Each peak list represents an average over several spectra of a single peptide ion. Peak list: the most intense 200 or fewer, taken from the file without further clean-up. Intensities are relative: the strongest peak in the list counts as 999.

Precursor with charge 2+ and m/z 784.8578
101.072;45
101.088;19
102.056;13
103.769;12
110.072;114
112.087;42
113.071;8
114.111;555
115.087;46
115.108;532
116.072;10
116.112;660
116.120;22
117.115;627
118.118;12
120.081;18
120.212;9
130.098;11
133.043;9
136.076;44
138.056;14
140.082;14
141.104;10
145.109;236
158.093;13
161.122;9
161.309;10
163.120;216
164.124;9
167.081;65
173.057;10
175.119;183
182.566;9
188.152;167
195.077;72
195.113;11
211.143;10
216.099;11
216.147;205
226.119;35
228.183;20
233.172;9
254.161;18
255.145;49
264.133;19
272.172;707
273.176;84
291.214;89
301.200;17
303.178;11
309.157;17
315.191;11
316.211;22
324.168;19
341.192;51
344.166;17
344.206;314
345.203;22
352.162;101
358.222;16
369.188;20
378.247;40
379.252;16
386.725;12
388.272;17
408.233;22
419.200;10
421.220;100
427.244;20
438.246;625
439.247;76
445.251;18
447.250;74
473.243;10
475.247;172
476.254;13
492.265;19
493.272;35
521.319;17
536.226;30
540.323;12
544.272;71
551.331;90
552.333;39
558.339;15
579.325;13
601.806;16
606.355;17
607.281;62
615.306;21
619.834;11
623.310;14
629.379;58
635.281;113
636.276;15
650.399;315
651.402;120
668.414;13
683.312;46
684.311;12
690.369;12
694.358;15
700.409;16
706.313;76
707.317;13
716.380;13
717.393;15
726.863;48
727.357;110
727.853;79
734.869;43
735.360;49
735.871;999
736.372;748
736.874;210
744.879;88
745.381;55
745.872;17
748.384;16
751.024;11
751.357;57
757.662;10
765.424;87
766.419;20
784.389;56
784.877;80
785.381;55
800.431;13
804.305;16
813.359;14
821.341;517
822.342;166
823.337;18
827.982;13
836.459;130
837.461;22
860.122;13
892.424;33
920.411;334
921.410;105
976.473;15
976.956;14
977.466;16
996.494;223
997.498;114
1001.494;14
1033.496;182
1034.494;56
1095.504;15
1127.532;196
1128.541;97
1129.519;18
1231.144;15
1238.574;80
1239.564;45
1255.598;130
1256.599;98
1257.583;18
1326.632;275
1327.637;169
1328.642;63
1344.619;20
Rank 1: (itraq4)-AQMC(cam)ADVLPS(ph)PR, 0.99
Formula: C59[13C]3H106N18[15N]O22PS2
Share of listed intensity explained: 76%
Bond coverage: 10 of 11
Species: Mus musculus
Order not shown by the fragments: P9-S10
Peaks accounted for: immonium Q 101.07, immonium R-NH3 112.09, tag reporter 114.11, tag reporter 115.11, tag reporter 116.11, tag reporter 116.12, tag reporter 117.12, tag reporter isotope 118.12, immonium C(cam) 133.04, whole tag 145.11, y1-NH3+ 158.09, y1+ 175.12, a1+ 188.15, LP internal 211.14, b1+ 216.15, y2-H2O+ 254.16, y2-NH3+ 255.15, y2+ 272.17, y2+ isotope 273.18, a2+ 316.21, y3-H3PO4+ 341.19, b2+ 344.21, b2+ isotope 345.20, y4-H3PO4+ 438.25, y4-H3PO4+ isotope 439.25, a3+ 447.25, b3+ 475.25, b3+ isotope 476.25, y4+ 536.23, y5-H3PO4+ 551.33, y5-H3PO4+ isotope 552.33, a4+ 607.28, b4+ 635.28, b4+ isotope 636.28, y6-H3PO4+ 650.40, y6-H3PO4+ isotope 651.40, b5+ 706.31, b5+ isotope 707.32, parent-H3PO4++ 735.87, parent-H3PO4++ isotope 736.37, parent-H3PO4++ 2nd isotope 736.87, y6+ 748.38, y7-H3PO4+ 765.42, y7-H3PO4+ isotope 766.42, b6+ 821.34, b6+ isotope 822.34, b6+ 2nd isotope 823.34, y8-H3PO4+ 836.46, y8-H3PO4+ isotope 837.46, a7+ 892.42, b7+ 920.41, b7+ isotope 921.41, y9-H3PO4+ 996.49, y9-H3PO4+ isotope 997.50, b8+ 1033.50, b8+ isotope 1034.49, y10-H3PO4+ 1127.53, y10-H3PO4+ isotope 1128.54, y11-H3PO4+ 1255.60, y11-H3PO4+ isotope 1256.60, y11-H3PO4+ 2nd isotope 1257.58

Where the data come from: The sample analysed here came from Mus musculus. The experiment used HCD for fragmentation.